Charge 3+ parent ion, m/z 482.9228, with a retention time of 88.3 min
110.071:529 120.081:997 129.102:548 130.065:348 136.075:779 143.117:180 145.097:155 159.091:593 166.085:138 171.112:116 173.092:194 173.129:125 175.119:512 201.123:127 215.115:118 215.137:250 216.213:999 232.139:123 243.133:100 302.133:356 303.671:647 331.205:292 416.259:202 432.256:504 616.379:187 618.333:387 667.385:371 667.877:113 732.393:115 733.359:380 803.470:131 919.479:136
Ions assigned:
145.097 → a2+
159.091 → W immonium
173.092 → b2+
175.119 → y1+
215.115 → y2-NH3+
232.139 → y2+
302.133 → b3+
331.205 → y3+
432.256 → y4+
618.333 → y5+
733.359 → y6+
Leading candidate: TAEILSVDWTVGR, probability 99%
Mods: none | Theoretical neutral mass: 1445.7514 Da | Intensity explained: 34% | Backbone bonds with an ion: 8 of 12 | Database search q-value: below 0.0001 | Taxon: Streptococcus mutans | Measured neutral mass: 1445.747 Da | Stretches of unproven order: T1-A2, I4-V7

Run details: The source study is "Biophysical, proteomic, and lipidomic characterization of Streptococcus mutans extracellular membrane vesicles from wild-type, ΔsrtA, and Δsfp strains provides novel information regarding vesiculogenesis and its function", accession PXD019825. This one is from Streptococcus mutans serotype C. Proteolysis: trypsin. Which instrument? Q Exactive HF.